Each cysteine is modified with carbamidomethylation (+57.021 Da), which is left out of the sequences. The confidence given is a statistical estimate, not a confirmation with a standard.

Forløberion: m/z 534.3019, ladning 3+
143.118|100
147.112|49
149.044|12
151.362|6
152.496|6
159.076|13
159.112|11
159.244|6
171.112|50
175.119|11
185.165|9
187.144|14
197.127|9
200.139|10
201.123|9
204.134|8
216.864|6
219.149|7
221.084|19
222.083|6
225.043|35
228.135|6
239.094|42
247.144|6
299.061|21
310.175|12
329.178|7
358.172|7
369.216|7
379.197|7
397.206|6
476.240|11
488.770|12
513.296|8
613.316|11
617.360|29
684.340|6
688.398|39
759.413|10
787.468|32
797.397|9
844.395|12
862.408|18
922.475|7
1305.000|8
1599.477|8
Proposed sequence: GLSATDLGVVASQAALK - 90%
Molecular formula: C69H121N19O24 | Precursor mass error: +0.4 ppm | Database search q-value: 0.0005 | Protein match: 3-ketoacyl-CoA thiolase, mitochondrial (acaa-2, O45552) | Protein positions: 25-41 | Protein's organism: Caenorhabditis elegans | Residues whose order the peaks leave open: G1-L2, S3-A4, T5-V9, S12-L16
Ion assignments: 143.118 (a2); 147.112 (y1); 159.076 (int(SA)); 171.112 (b2); 201.123 (int(LS)); 329.178 (b4); 358.172 (int(ASQA)); 617.360 (y6); 688.398 (y7); 787.468 (y8)

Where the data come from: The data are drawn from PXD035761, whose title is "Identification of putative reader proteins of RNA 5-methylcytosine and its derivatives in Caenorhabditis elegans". Organism of origin: Caenorhabditis elegans. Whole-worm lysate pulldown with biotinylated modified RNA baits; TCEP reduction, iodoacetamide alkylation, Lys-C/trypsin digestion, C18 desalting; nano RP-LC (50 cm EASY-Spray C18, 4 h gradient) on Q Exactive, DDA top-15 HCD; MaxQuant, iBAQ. The enzyme used for digestion was trypsin. The instrument in this experiment was Q Exactive. Fragment peaks have been charge-reduced to 1+ wherever their charge could be determined.